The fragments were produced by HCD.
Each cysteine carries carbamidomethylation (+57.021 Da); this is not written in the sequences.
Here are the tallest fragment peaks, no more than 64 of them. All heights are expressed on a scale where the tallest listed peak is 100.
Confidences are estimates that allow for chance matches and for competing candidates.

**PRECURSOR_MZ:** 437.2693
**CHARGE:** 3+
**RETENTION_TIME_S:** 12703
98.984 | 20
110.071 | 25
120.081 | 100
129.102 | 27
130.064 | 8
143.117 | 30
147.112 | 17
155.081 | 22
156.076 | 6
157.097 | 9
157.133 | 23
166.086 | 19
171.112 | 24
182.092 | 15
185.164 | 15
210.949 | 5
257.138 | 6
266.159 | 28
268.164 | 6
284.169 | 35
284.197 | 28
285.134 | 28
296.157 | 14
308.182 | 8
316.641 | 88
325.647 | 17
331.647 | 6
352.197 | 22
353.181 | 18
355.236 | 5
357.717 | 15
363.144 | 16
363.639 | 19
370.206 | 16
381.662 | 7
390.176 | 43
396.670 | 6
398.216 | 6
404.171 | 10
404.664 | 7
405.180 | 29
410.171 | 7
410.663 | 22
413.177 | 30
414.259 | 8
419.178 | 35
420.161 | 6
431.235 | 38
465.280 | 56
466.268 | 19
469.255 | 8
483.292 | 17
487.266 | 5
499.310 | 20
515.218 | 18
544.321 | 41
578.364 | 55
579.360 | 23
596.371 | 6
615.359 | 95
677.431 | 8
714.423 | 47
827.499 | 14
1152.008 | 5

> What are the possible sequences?
QAIGLLVAIFHK (0.99)

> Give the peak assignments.
147.112 y1 | 284.169 y2 | 431.235 y3 | 544.321 y4 | 615.359 y5 | 308.182 y5^2 | 714.423 y6 | 357.717 y6^2 | 827.499 y7 | 414.259 y7^2 | 499.310 y9^2 | 370.206 b4 | 483.292 b5 | 596.371 b6 | 129.102 y1-18 | 266.159 y2-18 | 182.092 b2-18 | 296.157 b3-17 | 352.197 b4-18 | 353.181 b4-17 | 465.280 b5-18 | 466.268 b5-17 | 578.364 b6-18 | 677.431 b7-18 | 143.117 internal IG-28 | 171.112 internal IG | 257.138 internal FH-28 | 284.197 internal IGL | 285.134 internal FH | 398.216 internal IFH | 469.255 internal AIFH | 110.071 immonium H | 120.081 immonium F

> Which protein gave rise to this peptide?
Protein S100-A6 (S100A6, P06703), residues 7 to 18.

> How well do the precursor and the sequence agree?
With a calculated m/z of 437.2712, the error comes to -4.4 ppm.

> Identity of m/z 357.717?
m/z 357.717 = y6^2; the last 6 residues (VAIFHK), charge 2+.